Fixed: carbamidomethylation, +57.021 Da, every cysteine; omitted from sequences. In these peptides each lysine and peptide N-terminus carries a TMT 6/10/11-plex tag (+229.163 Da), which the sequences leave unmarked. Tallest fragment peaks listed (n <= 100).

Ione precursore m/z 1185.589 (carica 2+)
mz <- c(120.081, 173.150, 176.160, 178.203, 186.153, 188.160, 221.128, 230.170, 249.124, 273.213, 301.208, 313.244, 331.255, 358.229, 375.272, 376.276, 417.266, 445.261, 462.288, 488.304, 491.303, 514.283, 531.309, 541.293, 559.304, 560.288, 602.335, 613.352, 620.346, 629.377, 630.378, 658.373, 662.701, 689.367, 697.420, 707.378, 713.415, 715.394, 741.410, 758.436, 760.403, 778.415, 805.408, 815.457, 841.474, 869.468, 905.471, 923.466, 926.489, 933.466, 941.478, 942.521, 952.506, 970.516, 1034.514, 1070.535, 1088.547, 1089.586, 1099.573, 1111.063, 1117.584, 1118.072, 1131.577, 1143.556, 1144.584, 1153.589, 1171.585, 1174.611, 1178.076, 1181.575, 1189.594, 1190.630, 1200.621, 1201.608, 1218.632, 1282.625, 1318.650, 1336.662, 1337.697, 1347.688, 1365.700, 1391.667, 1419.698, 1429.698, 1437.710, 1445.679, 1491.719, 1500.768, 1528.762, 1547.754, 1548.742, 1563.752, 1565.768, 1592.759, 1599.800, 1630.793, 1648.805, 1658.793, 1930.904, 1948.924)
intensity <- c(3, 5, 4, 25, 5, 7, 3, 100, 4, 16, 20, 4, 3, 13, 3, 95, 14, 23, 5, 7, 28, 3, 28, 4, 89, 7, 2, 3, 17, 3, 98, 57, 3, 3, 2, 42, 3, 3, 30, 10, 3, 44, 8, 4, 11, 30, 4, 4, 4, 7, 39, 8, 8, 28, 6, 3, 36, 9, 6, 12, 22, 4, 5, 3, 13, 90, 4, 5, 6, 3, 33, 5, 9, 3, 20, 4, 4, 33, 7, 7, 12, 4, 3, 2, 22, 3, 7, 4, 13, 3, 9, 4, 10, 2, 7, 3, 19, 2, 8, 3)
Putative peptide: AGSNVM[Oxidation]QTFTFYASEDK (secure)
PTMs: oxidation on M6; Formula: C99[13C]8H162N22[15N]2O34S; Calculated mass: 2369.1615 Da; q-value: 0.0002; Measured neutral mass: 2369.163 Da
What each peak is:
m/z 376.276: y1+
m/z 491.303: y2+
m/z 620.346: y3+
m/z 707.378: y4+
m/z 778.415: y5+
m/z 941.478: y6+
m/z 1088.547: y7+
m/z 1189.594: y8+
m/z 1336.662: y9+
m/z 1437.710: y10+
m/z 1565.768: y11+
m/z 301.208: b1+
m/z 358.229: b2+
m/z 445.261: b3+
m/z 559.304: b4+
m/z 658.373: b5+
m/z 805.408: b6+
m/z 933.466: b7+
m/z 1034.514: b8+
m/z 1181.575: b9+
m/z 1282.625: b10+
m/z 1429.698: b11+
m/z 1592.759: b12+
m/z 602.335: y3-H2O+
m/z 689.367: y4-H2O+
m/z 760.403: y5-H2O+
m/z 923.466: y6-H2O+
m/z 1070.535: y7-H2O+
m/z 1171.585: y8-H2O+
m/z 1318.650: y9-H2O+
m/z 1419.698: y10-H2O+
m/z 1547.754: y11-H2O+
m/z 1548.742: y11-NH3+
m/z 1648.805: y12-CH4SO+
m/z 541.293: b4-H2O+
m/z 741.410: b6-CH4SO+
m/z 869.468: b7-CH4SO+
m/z 970.516: b8-CH4SO+
m/z 1117.584: b9-CH4SO+
m/z 1218.632: b10-CH4SO+
m/z 1365.700: b11-CH4SO+
m/z 1528.762: b12-CH4SO+
m/z 1599.800: b13-CH4SO+
m/z 1930.904: b16-CH4SO+
m/z 273.213: a1+
m/z 417.266: a3+
m/z 531.309: a4+
m/z 630.378: a5+
m/z 905.471: a7+
m/z 1153.589: a9+
m/z 221.128: internal-TF-CO
m/z 249.124: internal-TF
m/z 120.081: immonium F
m/z 230.170: tag ion

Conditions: Sample source (organism): Mus musculus. The sample: run type: fraction series; material: liver; genotype: Hlcs floxed; time: 24 h fasted; tmt mix: eGFP-injected control and iCre-injected Hlcs liver knockout; fraction: 4. Cleavage enzyme: trypsin. Measured on Orbitrap Fusion Lumos (HCD).